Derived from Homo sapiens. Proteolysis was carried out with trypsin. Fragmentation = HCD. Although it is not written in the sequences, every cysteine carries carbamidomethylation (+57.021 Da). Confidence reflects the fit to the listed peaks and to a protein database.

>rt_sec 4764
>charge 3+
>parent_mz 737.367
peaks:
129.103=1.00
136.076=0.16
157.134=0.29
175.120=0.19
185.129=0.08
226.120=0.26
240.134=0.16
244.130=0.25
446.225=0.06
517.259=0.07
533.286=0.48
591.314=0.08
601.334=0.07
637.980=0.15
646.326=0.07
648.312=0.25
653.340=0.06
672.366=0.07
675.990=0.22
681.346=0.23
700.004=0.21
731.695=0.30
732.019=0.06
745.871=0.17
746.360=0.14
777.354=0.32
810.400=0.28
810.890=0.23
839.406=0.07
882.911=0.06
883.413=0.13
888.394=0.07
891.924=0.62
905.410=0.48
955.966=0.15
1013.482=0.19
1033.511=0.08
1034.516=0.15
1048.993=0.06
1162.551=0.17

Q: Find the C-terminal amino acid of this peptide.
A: It is arginine (R).

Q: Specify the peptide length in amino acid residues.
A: It has 18 residues.

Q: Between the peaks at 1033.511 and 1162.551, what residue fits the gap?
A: The residue matching the gap of 129.040 is glutamate (E), residue mass 129.043.

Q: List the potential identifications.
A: LADKYEEAKEKQEDIMNR
How sure: 99%

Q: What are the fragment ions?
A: y_1+ +R at 175.120 | y_4+ +IMN at 533.286 | y_5+ +D at 648.312 | y_6+ +E at 777.354 | y_7+ +Q at 905.410 | y_8+ +K at 1033.511 | y_8++ at 517.259 | y_9+ +E at 1162.551 | y_11++ +AK at 681.346 | y_12++ +E at 745.871 | y_13++ +E at 810.400 | y_14++ +Y at 891.924 | y_15++ +K at 955.966 | y_16++ +D at 1013.482 | y_16+++ at 675.990 | y_17++ +A at 1048.993 | b_2+ +LA at 185.129 | b_5+ +DKY at 591.314 | b_11++ at 653.340 | b_14++ +QED at 839.406 | y_7-NH3+ at 888.394 | y_14-H2O++ at 882.911 | y_14-NH3++ at 883.413 | a_2+ at 157.134 | precursor-NH3+++ at 731.695 | internal-DK at 244.130 | imm Y at 136.076